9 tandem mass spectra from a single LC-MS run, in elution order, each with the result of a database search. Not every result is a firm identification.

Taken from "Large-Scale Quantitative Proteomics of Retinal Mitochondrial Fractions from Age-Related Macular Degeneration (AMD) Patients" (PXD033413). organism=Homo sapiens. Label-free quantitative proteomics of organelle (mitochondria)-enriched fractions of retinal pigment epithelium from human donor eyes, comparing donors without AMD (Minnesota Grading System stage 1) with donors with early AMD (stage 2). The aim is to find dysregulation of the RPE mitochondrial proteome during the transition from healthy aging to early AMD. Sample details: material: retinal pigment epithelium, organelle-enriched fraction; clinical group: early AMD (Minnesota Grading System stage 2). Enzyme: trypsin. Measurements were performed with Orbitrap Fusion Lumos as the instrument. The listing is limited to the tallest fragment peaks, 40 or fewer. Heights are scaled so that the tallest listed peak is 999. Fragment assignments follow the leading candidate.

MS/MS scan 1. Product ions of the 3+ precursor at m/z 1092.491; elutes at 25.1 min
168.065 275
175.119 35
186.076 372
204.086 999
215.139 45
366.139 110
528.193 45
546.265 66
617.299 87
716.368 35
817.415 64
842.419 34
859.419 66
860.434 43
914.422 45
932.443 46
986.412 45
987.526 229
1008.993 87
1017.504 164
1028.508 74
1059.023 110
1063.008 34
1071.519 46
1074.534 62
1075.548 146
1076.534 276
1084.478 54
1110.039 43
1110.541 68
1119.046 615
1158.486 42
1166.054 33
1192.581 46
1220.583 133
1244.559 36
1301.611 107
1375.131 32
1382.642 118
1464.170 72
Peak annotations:
  168.065 HexNAc-2H2O oxonium
  175.119 y1
  186.076 HexNAc-H2O oxonium
  204.086 HexNAc oxonium
  366.139 HexHexNAc oxonium
  528.193 Hex2HexNAc oxonium
  546.265 y5
  617.299 y6
  716.368 y7
  817.415 y8
  842.419 b8-H2O
  860.434 b8
  932.443 y9
  1017.504 Y0²⁺
  1119.046 Y1²⁺
  1220.583 Y2²⁺
  1301.611 b12-NH3
  1382.642 Y4²⁺
Best hit: ISSLQTTEKN[Glycan:HexNAc3Hex3Fuc1]DTVAGQGER
Est. probability: 90%
Chemical formula: C130H219N29O68 | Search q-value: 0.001

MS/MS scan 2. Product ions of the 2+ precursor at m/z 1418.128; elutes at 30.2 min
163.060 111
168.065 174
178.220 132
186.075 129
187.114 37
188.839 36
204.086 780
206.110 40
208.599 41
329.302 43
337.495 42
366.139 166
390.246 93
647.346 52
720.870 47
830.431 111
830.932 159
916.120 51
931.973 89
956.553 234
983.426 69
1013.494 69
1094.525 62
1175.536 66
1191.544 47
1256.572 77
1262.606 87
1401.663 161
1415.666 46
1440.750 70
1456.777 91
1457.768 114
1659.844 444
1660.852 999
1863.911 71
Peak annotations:
  168.065 HexNAc-2H2O oxonium
  186.075 HexNAc-H2O oxonium
  204.086 HexNAc oxonium
  366.139 HexHexNAc oxonium
  390.246 y3
  647.346 y6
  830.431 Y1²⁺
  830.932 Y1²⁺ M+1
  931.973 Y2²⁺
  956.553 y9
  1456.777 Y0
  1457.768 Y0 M+1
  1659.844 Y1
Best hit: LN[Glycan:HexNAc2Hex6]GTDPIVAADSKR
Est. probability: 90%
Chemical formula: C113H191N21O62 | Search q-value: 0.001

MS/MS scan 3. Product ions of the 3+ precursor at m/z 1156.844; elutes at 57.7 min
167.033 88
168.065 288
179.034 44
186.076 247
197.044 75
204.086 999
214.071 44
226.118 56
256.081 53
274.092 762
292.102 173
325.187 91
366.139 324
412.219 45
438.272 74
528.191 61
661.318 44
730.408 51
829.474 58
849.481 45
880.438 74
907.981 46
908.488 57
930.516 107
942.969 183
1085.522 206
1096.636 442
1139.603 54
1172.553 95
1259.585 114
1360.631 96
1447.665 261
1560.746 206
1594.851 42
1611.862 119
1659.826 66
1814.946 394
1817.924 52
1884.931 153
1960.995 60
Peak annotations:
  168.065 HexNAc-2H2O oxonium
  186.076 HexNAc-H2O oxonium
  204.086 HexNAc oxonium
  226.118 int. QP
  274.092 NeuAc-H2O oxonium
  292.102 NeuAc oxonium
  366.139 HexHexNAc oxonium
  528.191 Hex2HexNAc oxonium
  730.408 y7
  829.474 y8
  907.981 Y1²⁺
  908.488 Y1²⁺ M+1
  1096.636 y11
  1611.862 Y0
  1814.946 Y1
  1960.995 Y1+Fuc
Best hit: AN[Glycan:HexNAc3Hex5Fuc1NeuAc1]TTQPGIVEGGQVLK
Est. probability: 90%
Chemical formula: C140H234N24O76 | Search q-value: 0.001

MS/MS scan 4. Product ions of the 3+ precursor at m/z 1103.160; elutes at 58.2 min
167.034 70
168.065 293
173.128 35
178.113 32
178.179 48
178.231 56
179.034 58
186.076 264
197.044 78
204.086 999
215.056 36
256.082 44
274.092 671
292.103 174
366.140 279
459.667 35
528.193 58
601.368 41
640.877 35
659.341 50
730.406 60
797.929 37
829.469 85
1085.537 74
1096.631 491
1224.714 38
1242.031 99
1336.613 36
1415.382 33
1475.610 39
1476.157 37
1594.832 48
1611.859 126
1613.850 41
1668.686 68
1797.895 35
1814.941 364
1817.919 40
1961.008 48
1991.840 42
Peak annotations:
  168.065 HexNAc-2H2O oxonium
  186.076 HexNAc-H2O oxonium
  204.086 HexNAc oxonium
  274.092 NeuAc-H2O oxonium
  292.103 NeuAc oxonium
  366.140 HexHexNAc oxonium
  528.193 Hex2HexNAc oxonium
  601.368 y6
  730.406 y7
  829.469 y8
  1096.631 y11
  1224.714 y12
  1611.859 Y0
  1814.941 Y1
  1961.008 Y1+Fuc
Best hit: AN[Glycan:HexNAc3Hex4Fuc1NeuAc1]TTQPGIVEGGQVLK isolated at M+1
Est. probability: 90%
Chemical formula: C134H224N24O71 | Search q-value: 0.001

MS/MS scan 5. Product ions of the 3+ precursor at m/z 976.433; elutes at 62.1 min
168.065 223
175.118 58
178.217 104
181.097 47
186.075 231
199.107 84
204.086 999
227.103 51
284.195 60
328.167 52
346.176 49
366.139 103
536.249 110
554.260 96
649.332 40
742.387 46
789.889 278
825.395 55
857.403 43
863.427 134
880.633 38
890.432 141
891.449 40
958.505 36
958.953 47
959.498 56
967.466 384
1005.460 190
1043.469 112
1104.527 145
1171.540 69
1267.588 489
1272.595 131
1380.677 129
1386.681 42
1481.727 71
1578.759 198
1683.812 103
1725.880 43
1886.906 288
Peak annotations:
  168.065 HexNAc-2H2O oxonium
  175.118 y1
  186.075 HexNAc-H2O oxonium
  204.086 HexNAc oxonium
  366.139 HexHexNAc oxonium
  742.387 y5
  857.403 y6
  1043.469 y8
  1171.540 y9
  1272.595 y10
  1481.727 y12-H2O
  1683.812 Y0
  1886.906 Y1
Best hit: LANLTQGEDQYYLR, glycosylated (about 1241 Da of glycan, composition uncertain), taking the precursor as the M+2 isotope peak
Est. probability: 90%

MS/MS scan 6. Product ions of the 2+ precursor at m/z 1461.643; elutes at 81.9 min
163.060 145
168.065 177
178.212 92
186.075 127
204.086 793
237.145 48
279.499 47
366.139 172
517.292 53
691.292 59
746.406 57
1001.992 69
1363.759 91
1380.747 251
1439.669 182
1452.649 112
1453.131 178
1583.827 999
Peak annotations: -
Best hit: not identified

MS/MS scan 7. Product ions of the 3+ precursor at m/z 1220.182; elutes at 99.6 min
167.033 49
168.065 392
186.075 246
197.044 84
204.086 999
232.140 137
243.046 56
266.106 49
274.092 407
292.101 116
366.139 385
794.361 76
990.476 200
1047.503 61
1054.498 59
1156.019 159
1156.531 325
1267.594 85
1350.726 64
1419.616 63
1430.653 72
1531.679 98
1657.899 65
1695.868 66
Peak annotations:
  168.065 HexNAc-2H2O oxonium
  186.075 HexNAc-H2O oxonium
  204.086 HexNAc oxonium
  232.140 y2
  274.092 NeuAc-H2O oxonium
  292.101 NeuAc oxonium
  366.139 HexHexNAc oxonium
  794.361 y6
  990.476 y8
  1054.498 Y0²⁺
  1156.019 Y1²⁺
  1267.594 y10
  1419.616 Y4²⁺
  1430.653 y11
  1531.679 y12
Best hit: YSLN[Glycan:HexNAc3Hex4NeuAc1]VTYNYPVHYFDGR isolated at M+2
Est. probability: 90%
Chemical formula: C158H230N28O71 | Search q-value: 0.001

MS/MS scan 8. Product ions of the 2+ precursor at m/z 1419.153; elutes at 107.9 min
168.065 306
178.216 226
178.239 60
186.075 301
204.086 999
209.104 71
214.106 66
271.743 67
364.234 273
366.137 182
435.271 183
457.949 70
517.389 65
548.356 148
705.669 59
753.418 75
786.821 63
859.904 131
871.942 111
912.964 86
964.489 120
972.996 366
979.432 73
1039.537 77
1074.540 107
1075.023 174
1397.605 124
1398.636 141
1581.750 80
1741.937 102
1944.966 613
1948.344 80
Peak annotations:
  168.065 HexNAc-2H2O oxonium
  186.075 HexNAc-H2O oxonium
  204.086 HexNAc oxonium
  209.104 int. HA
  364.234 b3
  366.137 HexHexNAc oxonium
  435.271 b4
  548.356 b5
  972.996 Y1²⁺
  1039.537 b10
  1074.540 Y2²⁺
  1741.937 Y0
  1944.966 Y1
Best hit: LLHALGGDDFLGMLN[Glycan:HexNAc3Hex3]R
Est. probability: 90%
Chemical formula: C119H193N25O52S | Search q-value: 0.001

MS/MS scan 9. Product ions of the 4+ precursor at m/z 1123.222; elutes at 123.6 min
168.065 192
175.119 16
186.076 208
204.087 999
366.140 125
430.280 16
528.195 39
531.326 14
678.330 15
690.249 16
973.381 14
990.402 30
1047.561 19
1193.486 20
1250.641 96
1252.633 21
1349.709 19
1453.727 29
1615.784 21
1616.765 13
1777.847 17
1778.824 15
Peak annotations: -
Best hit: no peptide assigned